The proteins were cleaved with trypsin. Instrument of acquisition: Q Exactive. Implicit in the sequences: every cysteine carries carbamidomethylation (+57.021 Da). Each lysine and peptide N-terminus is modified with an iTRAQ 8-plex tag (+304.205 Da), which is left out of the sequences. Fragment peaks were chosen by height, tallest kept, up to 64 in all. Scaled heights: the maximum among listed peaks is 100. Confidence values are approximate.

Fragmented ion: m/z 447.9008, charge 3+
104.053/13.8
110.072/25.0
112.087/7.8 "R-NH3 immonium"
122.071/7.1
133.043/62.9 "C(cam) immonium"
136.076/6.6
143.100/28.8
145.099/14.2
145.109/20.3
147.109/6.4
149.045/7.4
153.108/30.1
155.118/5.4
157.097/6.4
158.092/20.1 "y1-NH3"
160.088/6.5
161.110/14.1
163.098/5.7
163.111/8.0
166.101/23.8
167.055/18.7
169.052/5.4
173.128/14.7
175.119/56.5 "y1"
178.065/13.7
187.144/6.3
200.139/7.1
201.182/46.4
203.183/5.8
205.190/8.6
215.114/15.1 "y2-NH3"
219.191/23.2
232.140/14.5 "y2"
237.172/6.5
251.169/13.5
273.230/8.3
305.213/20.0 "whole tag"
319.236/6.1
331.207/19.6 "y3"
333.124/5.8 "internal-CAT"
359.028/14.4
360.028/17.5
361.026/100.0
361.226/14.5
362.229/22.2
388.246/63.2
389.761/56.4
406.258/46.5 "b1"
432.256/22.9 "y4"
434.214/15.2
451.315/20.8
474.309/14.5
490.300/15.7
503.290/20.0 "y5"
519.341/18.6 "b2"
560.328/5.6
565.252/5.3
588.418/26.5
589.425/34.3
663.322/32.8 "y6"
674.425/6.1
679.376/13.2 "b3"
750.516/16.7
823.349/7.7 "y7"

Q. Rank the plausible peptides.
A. TLCCATVGR
Assignment confidence: 0.99
Also possible: none found

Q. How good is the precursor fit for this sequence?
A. Calculation gives m/z 447.9022, hence an error of -3.1 ppm.

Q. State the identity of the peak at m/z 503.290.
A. Peak at m/z 503.290, assigned y5: the last 5 residues (ATVGR), charge 1+.